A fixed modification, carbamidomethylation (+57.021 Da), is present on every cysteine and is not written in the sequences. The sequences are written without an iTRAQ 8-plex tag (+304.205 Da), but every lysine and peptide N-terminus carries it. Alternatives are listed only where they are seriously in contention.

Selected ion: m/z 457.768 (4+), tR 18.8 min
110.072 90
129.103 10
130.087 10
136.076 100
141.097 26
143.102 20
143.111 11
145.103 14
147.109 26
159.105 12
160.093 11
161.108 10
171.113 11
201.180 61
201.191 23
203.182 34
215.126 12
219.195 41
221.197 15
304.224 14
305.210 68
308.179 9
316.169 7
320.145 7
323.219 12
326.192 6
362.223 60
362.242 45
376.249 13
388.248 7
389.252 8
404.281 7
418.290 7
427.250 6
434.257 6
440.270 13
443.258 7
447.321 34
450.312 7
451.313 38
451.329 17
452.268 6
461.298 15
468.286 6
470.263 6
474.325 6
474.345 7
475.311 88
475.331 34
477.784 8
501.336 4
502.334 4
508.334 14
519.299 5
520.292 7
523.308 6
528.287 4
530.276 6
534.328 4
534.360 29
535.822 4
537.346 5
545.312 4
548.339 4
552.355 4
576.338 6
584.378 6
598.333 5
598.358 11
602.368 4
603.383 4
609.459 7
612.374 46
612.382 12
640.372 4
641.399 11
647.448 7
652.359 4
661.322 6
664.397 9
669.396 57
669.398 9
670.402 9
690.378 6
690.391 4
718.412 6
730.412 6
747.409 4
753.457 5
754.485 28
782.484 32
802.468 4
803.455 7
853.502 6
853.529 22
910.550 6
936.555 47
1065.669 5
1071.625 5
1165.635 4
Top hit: GIHGLATYIM[Oxidation]K
Probability correct: 0.98
PTMs: oxidation on M10
Elemental formula: C69[13C]14H138N20[15N]2O21S
Share of listed intensity explained: 39%
Observed mass: 1827.043 Da
Order not fixed by the main ion series: G1-I2, Y8-I9
Peak labels: {"451.313": "y1", "598.358": "y2", "475.311": "b2", "612.374": "b3", "669.398": "b4", "782.484": "b5", "853.529": "b6", "477.784": "b7^2", "326.192": "b4-18^2", "936.555": "b7-18", "447.321": "a2", "584.378": "a3", "641.399": "a4", "754.485": "a5", "110.072": "Imm-H", "136.076": "Imm-Y", "305.210": "cleaved tag"}

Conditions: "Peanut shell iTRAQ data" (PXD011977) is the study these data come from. Sample organism: Arachis hypogaea. Experimental condition: run type: fraction series; material: shell; extract: high-pH reversed-phase peptide fraction; itraq channels: mixed treatment conditions. Proteins were digested with trypsin. Instrument = TripleTOF 5600.